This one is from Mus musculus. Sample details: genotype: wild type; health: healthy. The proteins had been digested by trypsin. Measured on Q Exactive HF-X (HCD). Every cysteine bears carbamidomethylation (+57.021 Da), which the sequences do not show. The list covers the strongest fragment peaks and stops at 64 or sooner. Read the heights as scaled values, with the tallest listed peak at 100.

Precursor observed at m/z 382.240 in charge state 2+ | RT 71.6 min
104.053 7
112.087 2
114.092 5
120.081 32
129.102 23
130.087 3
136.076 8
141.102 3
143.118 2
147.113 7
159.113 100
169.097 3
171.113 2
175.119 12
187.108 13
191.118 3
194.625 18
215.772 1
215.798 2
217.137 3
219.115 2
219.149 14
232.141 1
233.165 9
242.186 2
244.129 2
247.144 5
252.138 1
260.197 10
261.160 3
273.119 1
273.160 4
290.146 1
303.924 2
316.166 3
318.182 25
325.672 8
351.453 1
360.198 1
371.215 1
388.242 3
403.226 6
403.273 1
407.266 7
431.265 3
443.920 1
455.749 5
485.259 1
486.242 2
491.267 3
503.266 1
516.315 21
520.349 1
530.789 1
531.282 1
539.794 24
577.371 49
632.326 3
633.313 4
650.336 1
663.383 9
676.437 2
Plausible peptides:
1) SVGLFIK: 0.99
Modifications: none
Molecular formula: C37H62N8O9
Calculated monoisotopic mass: 762.4640 Da
Intensity explained: 60%
Backbone bonds with an ion: 6 of 6
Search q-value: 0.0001
From protein: C1GALT1-specific chaperone 1 (C1galt1c1, Q9JMG2)
Taxon: Mus musculus
Stretches of unproven order: none
Matched peaks: {"120.081": "imm F", "129.102": "y1-18", "130.087": "y1-17", "143.118": "internal GL-28", "147.113": "y1", "159.113": "a2", "169.097": "b2-18", "171.113": "internal GL", "187.108": "b2", "233.165": "internal LF-28", "242.186": "y2-18", "244.129": "b3", "260.197": "y2", "261.160": "internal LF", "318.182": "internal GLF", "407.266": "y3", "431.265": "internal GLFI", "520.349": "y4", "577.371": "y5", "676.437": "y6"}